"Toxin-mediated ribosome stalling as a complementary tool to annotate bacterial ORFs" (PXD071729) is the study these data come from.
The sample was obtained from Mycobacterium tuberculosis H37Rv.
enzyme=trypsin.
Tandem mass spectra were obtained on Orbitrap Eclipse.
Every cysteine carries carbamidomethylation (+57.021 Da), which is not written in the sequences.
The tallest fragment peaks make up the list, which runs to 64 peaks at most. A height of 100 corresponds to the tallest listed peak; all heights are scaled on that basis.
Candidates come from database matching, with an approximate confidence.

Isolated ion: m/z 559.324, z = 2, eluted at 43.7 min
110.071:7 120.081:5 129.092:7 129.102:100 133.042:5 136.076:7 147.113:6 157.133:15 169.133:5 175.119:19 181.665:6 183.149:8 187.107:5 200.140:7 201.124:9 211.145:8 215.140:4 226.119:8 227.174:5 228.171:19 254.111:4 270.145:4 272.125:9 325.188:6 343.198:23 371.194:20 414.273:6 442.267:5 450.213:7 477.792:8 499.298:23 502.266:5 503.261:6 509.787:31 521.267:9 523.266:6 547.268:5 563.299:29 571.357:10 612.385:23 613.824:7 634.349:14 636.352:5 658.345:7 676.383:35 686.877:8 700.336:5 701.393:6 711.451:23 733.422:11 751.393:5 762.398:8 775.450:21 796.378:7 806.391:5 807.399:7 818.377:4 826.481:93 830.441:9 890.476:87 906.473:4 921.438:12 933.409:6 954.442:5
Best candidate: VKDVIIM[Oxidation]AGR (99%)
Chemical formula: C48H88N14O14S
Theoretical neutral mass: 1116.6325 Da
Bonds covered: 7 of 9
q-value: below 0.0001
Protein: Putative ligase Rv1013 (pks16, O05598)
Observed mass: 1116.633 Da
Residues whose order the peaks leave open: M7-G9
Matched peaks:
m/z 175.119: y(1)
m/z 211.145: b(2)-NH3
m/z 228.171: b(2)
m/z 325.188: b(3)-H2O
m/z 343.198: b(3)
m/z 414.273: a(4)
m/z 442.267: b(4)
m/z 450.213: y(4)
m/z 477.792: y(9)-CH4SO(2+)
m/z 499.298: y(5)-CH4SO
m/z 509.787: y(9)(2+)
m/z 563.299: y(5)
m/z 612.385: y(6)-CH4SO
m/z 676.383: y(6)
m/z 711.451: y(7)-CH4SO
m/z 775.450: y(7)
m/z 826.481: y(8)-CH4SO
m/z 890.476: y(8)